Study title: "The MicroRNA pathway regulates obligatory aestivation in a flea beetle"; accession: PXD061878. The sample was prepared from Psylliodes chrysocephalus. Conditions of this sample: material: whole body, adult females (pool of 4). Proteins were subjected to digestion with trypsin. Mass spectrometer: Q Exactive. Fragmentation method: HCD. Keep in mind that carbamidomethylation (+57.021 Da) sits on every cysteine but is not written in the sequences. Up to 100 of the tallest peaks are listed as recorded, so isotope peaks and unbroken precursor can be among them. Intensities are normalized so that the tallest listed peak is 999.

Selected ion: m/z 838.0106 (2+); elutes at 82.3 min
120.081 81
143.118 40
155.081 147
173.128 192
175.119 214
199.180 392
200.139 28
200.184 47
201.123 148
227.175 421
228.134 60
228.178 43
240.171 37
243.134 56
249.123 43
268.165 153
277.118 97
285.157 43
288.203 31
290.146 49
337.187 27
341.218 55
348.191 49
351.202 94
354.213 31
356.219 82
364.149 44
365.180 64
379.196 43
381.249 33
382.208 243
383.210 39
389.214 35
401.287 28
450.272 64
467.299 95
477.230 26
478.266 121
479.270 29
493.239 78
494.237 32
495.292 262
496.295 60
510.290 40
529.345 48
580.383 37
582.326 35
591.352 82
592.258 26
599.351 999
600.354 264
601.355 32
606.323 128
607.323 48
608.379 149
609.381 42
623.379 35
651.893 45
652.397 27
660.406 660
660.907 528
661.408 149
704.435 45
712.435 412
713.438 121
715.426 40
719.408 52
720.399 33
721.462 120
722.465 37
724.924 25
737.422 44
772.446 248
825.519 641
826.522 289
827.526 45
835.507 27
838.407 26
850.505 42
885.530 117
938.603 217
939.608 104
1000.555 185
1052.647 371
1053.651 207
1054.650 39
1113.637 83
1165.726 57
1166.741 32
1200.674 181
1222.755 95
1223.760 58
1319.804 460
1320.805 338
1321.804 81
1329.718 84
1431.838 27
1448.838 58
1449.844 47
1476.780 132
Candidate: ILEPGLNILIPIVDR [almost certain, 99%]
Mods: none | Molecular formula: C78H135N19O21 | Monoisotopic mass: 1674.0080 Da | Precursor mass error: -0.8 ppm | Bond coverage: 12 of 14 | Source protein: Band 7 domain-containing protein (PSYICH_LOCUS11807, A0A9P0D6X3) | Position in protein: 59-73 | Observed mass: 1674.007 Da | Order taken from the database: P11-I12
Assigned peaks: internal PG = 155.081, y1+ = 175.119, a2+ = 199.180, internal LN-CO = 200.139, a2+ 13C = 200.184, b2+ = 227.175, internal LN = 228.134, b2+ 13C = 228.178, internal LE = 243.134, internal PGL = 268.165, internal GLN = 285.157, y2+ = 290.146, internal LNI = 341.218, b3+ = 356.219, internal PGLN = 382.208, internal PGLN 13C = 383.210, y3+ = 389.214, internal PGLNI = 495.292, internal PGLNI 13C = 496.295, b5+ = 510.290, y5-NH3+ = 582.326, y5+ = 599.351, y5+ 13C = 600.354, y5+ 13C2 = 601.355, internal PGLNIL = 608.379, internal PGLNIL 13C = 609.381, b6+ = 623.379, y12-NH3++ = 651.893, y12-NH3++ 13C = 652.397, y12++ = 660.406, y12++ 13C = 660.907, y12++ 13C2 = 661.408, y6+ = 712.435, y6+ 13C = 713.438, b7-H2O+ = 719.408, b7-NH3+ = 720.399, y13++ = 724.924, b7+ = 737.422, y7+ = 825.519, y7+ 13C = 826.522, y7+ 13C2 = 827.526, b8+ = 850.505, y8+ = 938.603, y8+ 13C = 939.608, y9+ = 1052.647, y9+ 13C = 1053.651, y9+ 13C2 = 1054.650, y10+ = 1165.726, y11+ = 1222.755, y11+ 13C = 1223.760, y12+ = 1319.804, y12+ 13C = 1320.805, y12+ 13C2 = 1321.804, y13+ = 1448.838, y13+ 13C = 1449.844